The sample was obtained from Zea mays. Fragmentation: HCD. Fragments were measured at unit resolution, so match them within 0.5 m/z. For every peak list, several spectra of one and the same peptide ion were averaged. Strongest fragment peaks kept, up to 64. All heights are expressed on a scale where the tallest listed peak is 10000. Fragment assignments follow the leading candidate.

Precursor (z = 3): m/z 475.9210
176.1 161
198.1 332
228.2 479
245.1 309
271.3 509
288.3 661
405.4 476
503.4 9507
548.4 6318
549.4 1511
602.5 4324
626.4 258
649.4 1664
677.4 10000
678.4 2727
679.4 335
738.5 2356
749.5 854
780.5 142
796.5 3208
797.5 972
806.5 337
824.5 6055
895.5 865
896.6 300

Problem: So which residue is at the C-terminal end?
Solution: Arginine (R).

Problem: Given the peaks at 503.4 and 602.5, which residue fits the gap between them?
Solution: Gap: 99.1 | Match: valine (V) | Residue mass: 99.1

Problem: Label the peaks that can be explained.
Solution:
ion	m/z
y2 +LR	288.3
y4 +QS	503.4
y5 +V	602.5
y6 +F	749.5
b4	548.4
b5 +E	677.4
b6 +F	824.5
y2-NH3	271.3
b6-H2O	806.5
a3	405.4
a5	649.4
a7	895.5
b4 M+1	549.4
b5 M+1	678.4

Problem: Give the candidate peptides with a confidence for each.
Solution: RYIDEFVQSLR (very high, 99%)

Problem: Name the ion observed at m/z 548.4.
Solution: m/z 548.4 is labelled b4, which refers to the first 4 residues (RYID), charge 1+.

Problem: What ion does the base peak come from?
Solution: m/z: 677.4 | Ion: b5 | Description: the first 5 residues (RYIDE), charge 1+

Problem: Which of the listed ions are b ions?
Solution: b4, b5 and b6.